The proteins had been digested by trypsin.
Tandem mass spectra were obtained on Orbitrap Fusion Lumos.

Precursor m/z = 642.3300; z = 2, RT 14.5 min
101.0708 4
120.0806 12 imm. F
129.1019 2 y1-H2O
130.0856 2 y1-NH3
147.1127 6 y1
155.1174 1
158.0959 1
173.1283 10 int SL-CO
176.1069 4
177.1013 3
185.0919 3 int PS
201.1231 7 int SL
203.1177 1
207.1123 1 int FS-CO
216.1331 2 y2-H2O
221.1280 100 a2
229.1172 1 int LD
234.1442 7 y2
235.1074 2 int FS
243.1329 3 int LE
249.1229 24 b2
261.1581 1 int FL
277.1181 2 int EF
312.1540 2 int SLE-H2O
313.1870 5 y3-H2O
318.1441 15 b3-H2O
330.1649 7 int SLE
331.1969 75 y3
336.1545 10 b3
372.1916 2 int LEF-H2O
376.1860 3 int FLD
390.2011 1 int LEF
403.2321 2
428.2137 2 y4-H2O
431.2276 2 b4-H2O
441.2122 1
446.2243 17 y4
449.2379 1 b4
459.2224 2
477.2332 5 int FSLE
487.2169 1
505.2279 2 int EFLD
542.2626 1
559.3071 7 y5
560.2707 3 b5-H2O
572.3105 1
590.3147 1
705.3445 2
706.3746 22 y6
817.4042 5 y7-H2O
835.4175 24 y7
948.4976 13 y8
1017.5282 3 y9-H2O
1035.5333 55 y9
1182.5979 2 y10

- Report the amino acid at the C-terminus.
  K = lysine.

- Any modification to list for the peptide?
  No, none.

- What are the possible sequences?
  TFSLEFLDPSK
Posterior probability: 0.99

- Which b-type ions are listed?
  b2, b3 and b4.